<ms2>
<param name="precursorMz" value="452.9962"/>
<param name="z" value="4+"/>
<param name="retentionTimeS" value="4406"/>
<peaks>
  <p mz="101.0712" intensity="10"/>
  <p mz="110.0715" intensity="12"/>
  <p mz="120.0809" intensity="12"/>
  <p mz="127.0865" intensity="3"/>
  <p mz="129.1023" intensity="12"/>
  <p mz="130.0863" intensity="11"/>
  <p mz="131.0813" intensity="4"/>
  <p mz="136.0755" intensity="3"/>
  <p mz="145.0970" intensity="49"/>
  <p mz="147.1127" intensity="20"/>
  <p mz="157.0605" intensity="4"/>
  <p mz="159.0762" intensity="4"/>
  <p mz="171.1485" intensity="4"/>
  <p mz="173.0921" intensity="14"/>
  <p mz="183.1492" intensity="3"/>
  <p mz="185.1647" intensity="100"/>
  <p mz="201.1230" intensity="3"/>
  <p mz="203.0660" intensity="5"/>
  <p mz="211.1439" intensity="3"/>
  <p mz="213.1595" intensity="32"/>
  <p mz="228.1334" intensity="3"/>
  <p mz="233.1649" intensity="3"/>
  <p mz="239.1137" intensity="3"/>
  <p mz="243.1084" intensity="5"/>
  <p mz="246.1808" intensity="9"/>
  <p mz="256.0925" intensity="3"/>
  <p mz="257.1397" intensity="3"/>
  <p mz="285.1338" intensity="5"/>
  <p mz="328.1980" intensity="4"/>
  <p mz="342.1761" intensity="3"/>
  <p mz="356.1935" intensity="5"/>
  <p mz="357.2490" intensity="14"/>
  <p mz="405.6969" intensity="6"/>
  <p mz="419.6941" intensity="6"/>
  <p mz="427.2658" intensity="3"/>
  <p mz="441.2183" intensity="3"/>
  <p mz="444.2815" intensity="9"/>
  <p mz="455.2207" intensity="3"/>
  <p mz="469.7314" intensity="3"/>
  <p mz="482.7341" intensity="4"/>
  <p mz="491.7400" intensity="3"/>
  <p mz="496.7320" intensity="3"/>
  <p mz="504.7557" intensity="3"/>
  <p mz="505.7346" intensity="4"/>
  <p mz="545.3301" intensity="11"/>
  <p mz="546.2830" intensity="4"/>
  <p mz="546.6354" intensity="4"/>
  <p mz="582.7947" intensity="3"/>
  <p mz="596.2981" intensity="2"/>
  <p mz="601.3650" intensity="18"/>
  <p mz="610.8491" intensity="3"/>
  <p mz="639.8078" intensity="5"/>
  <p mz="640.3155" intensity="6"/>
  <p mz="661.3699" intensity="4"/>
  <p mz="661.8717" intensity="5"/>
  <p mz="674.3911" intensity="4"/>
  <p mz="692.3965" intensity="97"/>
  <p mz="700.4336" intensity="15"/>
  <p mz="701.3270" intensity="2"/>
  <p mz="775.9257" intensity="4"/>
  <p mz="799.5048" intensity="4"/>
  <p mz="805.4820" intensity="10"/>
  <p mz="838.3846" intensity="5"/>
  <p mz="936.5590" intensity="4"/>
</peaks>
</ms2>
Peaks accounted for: y_1 +K (147.1127); y_2 +V (246.1808); y_6 (601.3650); y_7 +V (700.4336); y_8 +V (799.5048); y_9 +H (936.5590); y_11^2 +HF (610.8491); y_12^2 +T (661.3699); b_2 +TA (173.0921); b_9^2 (505.7346); y_1-H2O (129.1023); y_1-NH3 (130.0863); b_9-H2O^2 (496.7320); a_2 (145.0970); VGA internal (228.1334); GAN internal (243.1084); VGAN internal (342.1761); GANI internal (356.1935); imm. H (110.0715); imm. F (120.0809); y_12^2 iso1 (661.8717)
Proposed peptide: TASDLTHFHVVGANIVK, firm
Mass error: -1.3 ppm
Protein: Nucleolar pre-ribosomal-associated protein 1 (Urb1, Q571H0)
Position in protein: 109-125
Organism: Mus musculus
Observed mass: 1807.956 Da
Another precursor seems to contribute: VIFTSPIK, charge 2, m/z 452.78; its peaks: b_2 (213.1595); y_3 (357.2490); y_4 (444.2815); y_5 (545.3301); y_6 (692.3965); y_7 (805.4820)

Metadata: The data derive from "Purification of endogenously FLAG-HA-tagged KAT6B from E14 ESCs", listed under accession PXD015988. Sample origin: Mus musculus. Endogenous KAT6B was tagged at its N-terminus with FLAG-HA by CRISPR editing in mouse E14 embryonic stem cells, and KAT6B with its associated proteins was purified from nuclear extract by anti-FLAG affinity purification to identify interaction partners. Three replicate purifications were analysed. The sample: strain: E14 embryonic stem cells; material: nuclear extract; genotype: endogenous N-terminal FLAG-HA-tagged Kat6b; treatment: FLAG affinity purification, bait KAT6B; extract: anti-FLAG pull-down eluate, in-gel trypsin digest. Enzyme used for proteolysis: trypsin. Instrument: Orbitrap Fusion Lumos, HCD.